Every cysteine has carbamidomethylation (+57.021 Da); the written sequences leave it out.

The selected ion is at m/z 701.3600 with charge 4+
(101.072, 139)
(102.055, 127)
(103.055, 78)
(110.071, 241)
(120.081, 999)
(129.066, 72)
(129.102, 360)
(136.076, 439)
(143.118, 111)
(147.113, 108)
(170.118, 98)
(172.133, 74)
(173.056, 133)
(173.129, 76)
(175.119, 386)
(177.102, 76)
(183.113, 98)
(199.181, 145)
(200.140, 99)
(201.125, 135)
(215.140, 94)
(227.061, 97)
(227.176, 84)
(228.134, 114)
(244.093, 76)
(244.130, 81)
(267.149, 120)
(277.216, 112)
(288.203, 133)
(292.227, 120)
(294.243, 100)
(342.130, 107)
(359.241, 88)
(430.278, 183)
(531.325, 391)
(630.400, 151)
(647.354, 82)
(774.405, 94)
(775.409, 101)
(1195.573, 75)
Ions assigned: 175.119 [y1+ +R]; 288.203 [y2+ +L]; 359.241 [y3+ +A]; 430.278 [y4+ +A]; 531.325 [y5+ +T]; 630.400 [y6+ +V]; 173.056 [b2+ +DG]; 244.093 [b3+ +A]; 101.072 [GA-CO internal]; 129.066 [GA internal]; 173.129 [VT-CO internal]; 183.113 [VT-H2O internal]; 199.181 [LI-CO internal]; 200.140 [IN-CO internal]; 201.125 [VT internal]; 227.176 [LI internal]; 228.134 [IN internal]; 244.130 [TAA internal]; 102.055 [imm(E)]; 110.071 [imm(H)]; 120.081 [imm(F)]
Top candidate: DGAGFLINLIDSPGHVDFSSEVTAALR picked at isotope +1 (probable)
PTMs: none
Calculated mass: 2800.4032 Da
Bond coverage: 8 of 26
Protein match: Elongation factor 2 (EEF2, P13639)
Taxon: Homo sapiens
Measured neutral mass: 2801.411 Da (M+1 peak)
Order not fixed by the main ion series: D1-G2, G4-E21

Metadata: The sample comes from Homo sapiens. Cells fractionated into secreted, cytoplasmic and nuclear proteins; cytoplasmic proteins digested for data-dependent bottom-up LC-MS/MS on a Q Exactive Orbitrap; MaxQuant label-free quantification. Proteolysis was carried out with trypsin. Fragmentation used: HCD.